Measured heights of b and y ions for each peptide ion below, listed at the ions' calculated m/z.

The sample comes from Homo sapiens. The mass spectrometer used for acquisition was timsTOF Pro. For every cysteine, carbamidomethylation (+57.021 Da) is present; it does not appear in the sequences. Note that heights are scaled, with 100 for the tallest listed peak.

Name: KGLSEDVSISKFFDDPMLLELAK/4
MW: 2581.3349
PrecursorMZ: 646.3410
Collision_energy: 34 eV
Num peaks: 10
287.184 6 y5 2+
409.246 54 y7 2+
460.277 70 y4
573.361 59 y5
630.309 95 b6
686.445 60 y6
729.378 34 b7
777.396 89 b14 2+
816.410 6 b8
834.909 100 b15 2+

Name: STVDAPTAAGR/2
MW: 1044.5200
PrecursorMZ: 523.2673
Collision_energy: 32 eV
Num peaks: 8
374.215 100 y4
403.182 42 b4
475.262 44 y5
572.315 87 y6
643.352 28 y7
672.320 59 b7
758.379 74 y8
857.448 62 y9

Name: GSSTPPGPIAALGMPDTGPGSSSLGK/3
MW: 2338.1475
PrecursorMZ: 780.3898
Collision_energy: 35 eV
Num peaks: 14
445.733 81 y10 2+
551.772 81 y12 2+
584.267 28 b7
617.293 72 y13 2+
732.389 100 y8
789.410 60 y9
890.458 44 y10
936.479 45 b11
1004.014 59 y22 2+
1005.485 60 y11
1102.537 42 y12
1106.584 23 b13
1237.625 41 b14
1290.599 44 y14